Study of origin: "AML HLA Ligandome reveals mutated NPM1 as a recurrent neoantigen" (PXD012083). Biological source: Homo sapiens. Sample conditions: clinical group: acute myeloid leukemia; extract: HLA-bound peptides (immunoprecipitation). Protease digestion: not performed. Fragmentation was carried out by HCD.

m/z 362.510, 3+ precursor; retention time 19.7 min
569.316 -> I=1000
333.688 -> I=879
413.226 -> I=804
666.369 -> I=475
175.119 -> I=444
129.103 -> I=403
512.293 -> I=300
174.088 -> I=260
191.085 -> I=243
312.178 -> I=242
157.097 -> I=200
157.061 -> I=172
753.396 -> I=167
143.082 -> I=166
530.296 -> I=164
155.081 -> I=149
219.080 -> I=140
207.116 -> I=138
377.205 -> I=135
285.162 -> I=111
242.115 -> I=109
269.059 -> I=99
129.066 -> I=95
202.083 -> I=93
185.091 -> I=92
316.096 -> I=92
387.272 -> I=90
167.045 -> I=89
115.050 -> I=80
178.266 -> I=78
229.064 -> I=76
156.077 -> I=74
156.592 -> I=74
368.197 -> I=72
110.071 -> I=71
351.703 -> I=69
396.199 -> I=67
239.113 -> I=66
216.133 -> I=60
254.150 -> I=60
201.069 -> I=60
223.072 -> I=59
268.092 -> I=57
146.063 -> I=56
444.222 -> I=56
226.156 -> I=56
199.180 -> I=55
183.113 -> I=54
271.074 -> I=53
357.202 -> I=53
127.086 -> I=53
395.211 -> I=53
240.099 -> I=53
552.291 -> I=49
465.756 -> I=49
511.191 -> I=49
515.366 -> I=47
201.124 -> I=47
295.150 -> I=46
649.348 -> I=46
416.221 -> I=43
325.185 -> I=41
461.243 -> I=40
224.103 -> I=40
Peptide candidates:
1) NSMSPGVTHR: 99%
Modifications: none
Calculated mass: 1084.5084 Da
Matched intensity: 78%
Bond coverage: 8 of 9
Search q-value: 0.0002
Source protein: Myocyte-specific enhancer factor 2C (MEF2C, Q06413)
Position in protein: 180-189
Organism: Homo sapiens
Neutral mass: 1084.508 Da
Order not shown by the fragments: N1-S2
What each peak is: H immonium 110.071, PG-CO internal 127.086, GV-CO internal 129.103, PG internal 155.081, y2++ 156.592, GV internal 157.097, a2 174.088, y1 175.119, VT-H2O internal 183.113, SP internal 185.091, SM-CO internal 191.085, SM-H2O internal 201.069, VT internal 201.124, b2 202.083, y3++ 207.116, SM internal 219.080, SPG-H2O internal 224.103, TH internal 239.113, SPG internal 242.115, PGV internal 254.150, y5++ 285.162, y2-NH3 295.150, y2 312.178, b3-NH3 316.096, y6++ 333.688, y7-H2O++ 368.197, y7++ 377.205, y3-H2O 395.211, y3-NH3 396.199, y3 413.226, y4 512.293, y5-NH3 552.291, y5 569.316, y6-NH3 649.348, y6 666.369, y7 753.396